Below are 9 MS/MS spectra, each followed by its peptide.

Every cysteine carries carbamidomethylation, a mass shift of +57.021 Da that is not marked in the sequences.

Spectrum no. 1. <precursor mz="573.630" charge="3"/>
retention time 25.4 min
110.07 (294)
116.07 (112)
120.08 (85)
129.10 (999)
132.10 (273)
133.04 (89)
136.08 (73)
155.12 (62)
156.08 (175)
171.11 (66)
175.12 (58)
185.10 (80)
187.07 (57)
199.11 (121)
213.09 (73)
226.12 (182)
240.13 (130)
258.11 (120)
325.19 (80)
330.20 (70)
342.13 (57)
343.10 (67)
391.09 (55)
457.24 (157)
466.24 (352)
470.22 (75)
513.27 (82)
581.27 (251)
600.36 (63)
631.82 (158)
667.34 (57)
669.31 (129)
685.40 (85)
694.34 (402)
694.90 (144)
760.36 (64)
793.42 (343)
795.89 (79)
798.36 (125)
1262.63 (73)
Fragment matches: 175.12 = y1 +R; 466.24 = y4 +SGF; 581.27 = y5 +D; 793.42 = y7 +VL; 1262.63 = y11; 631.82 = y11++; 667.34 = y12++ +A; 760.36 = y14++ +DA; 795.89 = y15++ +A; 457.24 = b5; 669.31 = b7 +PD; 798.36 = b8 +E; 513.27 = b10++ +KV; 694.34 = y13-NH3++; 187.07 = int AD; 213.09 = int PD; 240.13 = int AAP; 258.11 = int ADA; 342.13 = int PDE; 470.22 = int PDEK; 120.08 = F immonium
Putative peptide: KADAAPDEKVLDSGFR (confidence 99%)

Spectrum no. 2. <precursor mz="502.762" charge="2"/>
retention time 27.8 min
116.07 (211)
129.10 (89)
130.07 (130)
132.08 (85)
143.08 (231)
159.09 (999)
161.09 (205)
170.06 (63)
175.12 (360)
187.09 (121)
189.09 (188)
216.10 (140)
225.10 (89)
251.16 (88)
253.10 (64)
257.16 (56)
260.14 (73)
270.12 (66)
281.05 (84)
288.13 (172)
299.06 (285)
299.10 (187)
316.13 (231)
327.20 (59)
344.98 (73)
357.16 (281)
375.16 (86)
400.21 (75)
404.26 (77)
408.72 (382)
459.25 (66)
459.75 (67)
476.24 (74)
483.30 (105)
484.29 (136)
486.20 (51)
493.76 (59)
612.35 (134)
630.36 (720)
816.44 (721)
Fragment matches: 175.12 = y1 +R; 404.26 = y3 +TK; 251.16 = y4++ +P; 630.36 = y5 +E; 816.44 = y6 +W; 408.72 = y6++; 459.25 = y7++ +T; 189.09 = b2 +ST; 375.16 = b3 +W; 483.30 = y4-H2O; 484.29 = y4-NH3; 612.35 = y5-H2O; 400.21 = y6-NH3++; 357.16 = b3-H2O; 486.20 = b4-H2O; 161.09 = a2; 493.76 = p-H2O++; 260.14 = int TW-CO; 270.12 = int TW-H2O; 288.13 = int TW; 316.13 = int WE; 327.20 = int PTK; 159.09 = W immonium; 459.75 = y7++ 13C
Putative peptide: STWEPTKR (confidence 99%)

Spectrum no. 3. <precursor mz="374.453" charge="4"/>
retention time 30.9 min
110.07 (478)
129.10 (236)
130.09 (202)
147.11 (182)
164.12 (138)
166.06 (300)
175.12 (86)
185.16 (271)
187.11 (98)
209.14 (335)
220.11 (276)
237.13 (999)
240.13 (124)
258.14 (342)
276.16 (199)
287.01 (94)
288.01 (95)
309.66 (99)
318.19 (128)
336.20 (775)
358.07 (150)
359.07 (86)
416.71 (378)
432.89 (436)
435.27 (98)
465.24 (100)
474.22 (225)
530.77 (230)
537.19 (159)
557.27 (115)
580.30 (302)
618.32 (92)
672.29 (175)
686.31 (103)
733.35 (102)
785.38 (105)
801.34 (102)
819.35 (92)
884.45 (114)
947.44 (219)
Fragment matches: 147.11 = y1 +K; 276.16 = y2 +E; 618.32 = y5 +RGE; 309.66 = y5++; 733.35 = y6 +D; 416.71 = y7++ +V; 947.44 = y8 +D; 474.22 = y8++; 530.77 = y9++ +I; 580.30 = y10++ +V; 432.89 = y11+++ +H; 336.20 = b3 +VVH; 435.27 = b4 +V; 129.10 = y1-H2O; 130.09 = y1-NH3; 258.14 = y2-H2O; 318.19 = b3-H2O; 209.14 = int VH-CO; 237.13 = int VH; 465.24 = int HVID; 110.07 = H immonium
Putative peptide: VVHVIDVDRGEEK (confidence 99%)

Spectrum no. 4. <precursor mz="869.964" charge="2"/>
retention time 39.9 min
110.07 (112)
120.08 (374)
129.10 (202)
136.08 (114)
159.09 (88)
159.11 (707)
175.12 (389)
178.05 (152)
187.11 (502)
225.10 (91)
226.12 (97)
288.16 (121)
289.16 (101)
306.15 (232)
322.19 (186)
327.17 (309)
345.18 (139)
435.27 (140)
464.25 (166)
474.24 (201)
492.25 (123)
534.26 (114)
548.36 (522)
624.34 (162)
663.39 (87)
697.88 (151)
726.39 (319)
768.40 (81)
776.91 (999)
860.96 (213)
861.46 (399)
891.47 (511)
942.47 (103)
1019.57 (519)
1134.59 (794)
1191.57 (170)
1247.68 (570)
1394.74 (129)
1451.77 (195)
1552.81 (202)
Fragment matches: 175.12 = y1 +R; 322.19 = y2 +F; 435.27 = y3 +L; 548.36 = y4 +L; 663.39 = y5 +D; 891.47 = y7 +NN; 1019.57 = y8 +K; 1134.59 = y9 +D; 1247.68 = y10 +L; 624.34 = y10++; 1394.74 = y11 +F; 697.88 = y11++; 1451.77 = y12 +G; 726.39 = y12++; 1552.81 = y13 +T; 776.91 = y13++; 187.11 = b2 +SV; 288.16 = b3 +T; 345.18 = b4 +G; 492.25 = b5 +F; 1191.57 = b11; 768.40 = y13-NH3++; 327.17 = b4-H2O; 474.24 = b5-H2O; 159.11 = a2; 464.25 = a5; 860.96 = p-H2O++; 861.46 = p-NH3++; 306.15 = int TGF; 120.08 = F immonium
Putative peptide: SVTGFLDKNNDLLFR (confidence 99%)

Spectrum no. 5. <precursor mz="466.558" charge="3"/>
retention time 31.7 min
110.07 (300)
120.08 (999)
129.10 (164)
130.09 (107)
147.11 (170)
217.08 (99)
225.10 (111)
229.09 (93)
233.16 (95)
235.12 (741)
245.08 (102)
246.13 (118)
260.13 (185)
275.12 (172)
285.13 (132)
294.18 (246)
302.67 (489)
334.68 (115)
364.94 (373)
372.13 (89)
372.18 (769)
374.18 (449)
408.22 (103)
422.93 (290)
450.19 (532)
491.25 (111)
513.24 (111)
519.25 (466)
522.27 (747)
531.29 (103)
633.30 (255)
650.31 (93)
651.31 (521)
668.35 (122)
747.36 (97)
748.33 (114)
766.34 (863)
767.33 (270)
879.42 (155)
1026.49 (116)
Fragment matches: 147.11 = y1 +K; 294.18 = y2 +F; 408.22 = y3 +N; 522.27 = y5 +GG; 651.31 = y6 +E; 766.34 = y7 +D; 879.42 = y8 +L; 1026.49 = y9 +F; 235.12 = b2 +PH; 372.18 = b3 +H; 519.25 = b4 +F; 260.13 = b4++; 747.36 = b6 +LD; 374.18 = b6++; 129.10 = y1-H2O; 130.09 = y1-NH3; 633.30 = y6-H2O; 748.33 = y7-H2O; 491.25 = a4; 217.08 = int DE-CO; 229.09 = int GGN; 245.08 = int DE; 275.12 = int HH; 285.13 = int HF; 513.24 = int HFLD; 110.07 = H immonium; 120.08 = F immonium
Putative peptide: PHHFLDEGGNFK (confidence 99%)

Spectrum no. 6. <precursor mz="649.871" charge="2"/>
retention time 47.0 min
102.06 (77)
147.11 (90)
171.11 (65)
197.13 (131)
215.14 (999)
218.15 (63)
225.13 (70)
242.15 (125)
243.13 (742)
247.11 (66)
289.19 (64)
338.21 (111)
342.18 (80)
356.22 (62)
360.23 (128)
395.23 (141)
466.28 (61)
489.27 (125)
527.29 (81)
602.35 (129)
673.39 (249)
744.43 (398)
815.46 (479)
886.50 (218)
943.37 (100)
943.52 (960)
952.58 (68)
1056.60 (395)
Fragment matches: 147.11 = y1 +K; 218.15 = y2 +A; 289.19 = y3 +A; 360.23 = y4 +A; 489.27 = y5 +E; 602.35 = y6 +I; 673.39 = y7 +A; 744.43 = y8 +A; 815.46 = y9 +A; 886.50 = y10 +A; 943.52 = y11 +G; 1056.60 = y12 +L; 243.13 = b2 +EL; 356.22 = b3 +L; 225.13 = b2-H2O; 338.21 = b3-H2O; 395.23 = b4-H2O; 102.06 = a1; 215.14 = a2; 171.11 = int LG; 242.15 = int LGA
Putative peptide: ELLGAAAAIEAAAK (confidence 99%)

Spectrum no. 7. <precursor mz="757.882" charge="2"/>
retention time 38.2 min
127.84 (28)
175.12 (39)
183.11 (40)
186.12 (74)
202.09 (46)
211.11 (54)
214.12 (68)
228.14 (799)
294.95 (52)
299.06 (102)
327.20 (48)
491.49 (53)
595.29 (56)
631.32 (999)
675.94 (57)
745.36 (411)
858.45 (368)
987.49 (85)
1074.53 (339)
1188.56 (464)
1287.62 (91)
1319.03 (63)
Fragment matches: 175.12 = y1 +R; 631.32 = y6; 745.36 = y7 +N; 858.45 = y8 +L; 987.49 = y9 +E; 1074.53 = y10 +S; 1188.56 = y11 +N; 1287.62 = y12 +V; 228.14 = b2 +IN; 327.20 = b3 +V; 211.11 = b2-NH3; 186.12 = int NV-CO; 202.09 = int NS; 214.12 = int NV
Putative peptide: INVNSELNPSTGNR (confidence 99%)

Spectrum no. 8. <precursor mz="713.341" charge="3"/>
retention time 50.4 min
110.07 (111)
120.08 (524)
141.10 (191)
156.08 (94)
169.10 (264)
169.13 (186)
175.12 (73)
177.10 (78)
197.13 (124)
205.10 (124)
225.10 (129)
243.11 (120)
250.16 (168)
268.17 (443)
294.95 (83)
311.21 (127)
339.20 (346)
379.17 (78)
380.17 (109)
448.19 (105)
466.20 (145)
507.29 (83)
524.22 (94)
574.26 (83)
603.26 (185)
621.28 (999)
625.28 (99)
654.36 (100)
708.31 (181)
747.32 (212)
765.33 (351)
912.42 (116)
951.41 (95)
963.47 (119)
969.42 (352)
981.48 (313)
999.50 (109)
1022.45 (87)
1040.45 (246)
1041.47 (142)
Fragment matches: 156.08 = y1 +H; 243.11 = y2 +S; 380.17 = y3 +H; 524.22 = y5 +GS; 621.28 = y6 +P; 708.31 = y7 +S; 765.33 = y8 +G; 969.42 = y10 +GF; 1040.45 = y11 +A; 169.10 = b2 +AP; 268.17 = b3 +V; 339.20 = b4 +A; 507.29 = b6 +PA; 654.36 = b7 +F; 999.50 = b12; 225.10 = y2-H2O; 603.26 = y6-H2O; 747.32 = y8-H2O; 951.41 = y10-H2O; 1022.45 = y11-H2O; 250.16 = b3-H2O; 981.48 = b12-H2O; 141.10 = a2; 311.21 = a4; 169.13 = int PV-CO; 177.10 = int FG-CO; 197.13 = int PV; 205.10 = int FG; 379.17 = int PGSH; 466.20 = int PGSHS; 110.07 = H immonium; 120.08 = F immonium
Putative peptide: APVAPAFGGGSSVAGFGSPGSHSH (confidence 99%)

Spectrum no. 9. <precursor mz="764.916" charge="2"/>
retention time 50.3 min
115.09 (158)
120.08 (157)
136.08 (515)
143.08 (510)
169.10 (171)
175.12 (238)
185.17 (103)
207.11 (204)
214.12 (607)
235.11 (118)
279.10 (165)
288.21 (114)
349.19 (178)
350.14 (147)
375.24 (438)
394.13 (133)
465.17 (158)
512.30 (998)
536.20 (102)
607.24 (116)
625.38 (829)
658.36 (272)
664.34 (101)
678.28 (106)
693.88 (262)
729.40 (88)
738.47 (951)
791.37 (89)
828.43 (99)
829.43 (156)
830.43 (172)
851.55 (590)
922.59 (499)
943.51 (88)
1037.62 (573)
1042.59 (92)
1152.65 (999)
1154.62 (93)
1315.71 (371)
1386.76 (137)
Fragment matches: 175.12 = y1 +R; 288.21 = y2 +L; 375.24 = y3 +S; 512.30 = y4 +H; 625.38 = y5 +I; 738.47 = y6 +L; 851.55 = y7 +L; 922.59 = y8 +A; 1037.62 = y9 +D; 1152.65 = y10 +D; 1315.71 = y11 +Y; 658.36 = y11++; 1386.76 = y12 +A; 693.88 = y12++; 729.40 = y13++ +A; 143.08 = b2 +AA; 214.12 = b3 +A; 607.24 = b6 +YDD; 678.28 = b7 +A; 791.37 = b8 +L; 115.09 = a2; 207.11 = int AY-CO; 235.11 = int AY; 279.10 = int YD; 350.14 = int AYD; 394.13 = int YDD; 465.17 = int AYDD; 136.08 = Y immonium
Putative peptide: AAAYDDALLIHSLR (confidence 99%)

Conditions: The sample was obtained from Homo sapiens. Fragmented using HCD.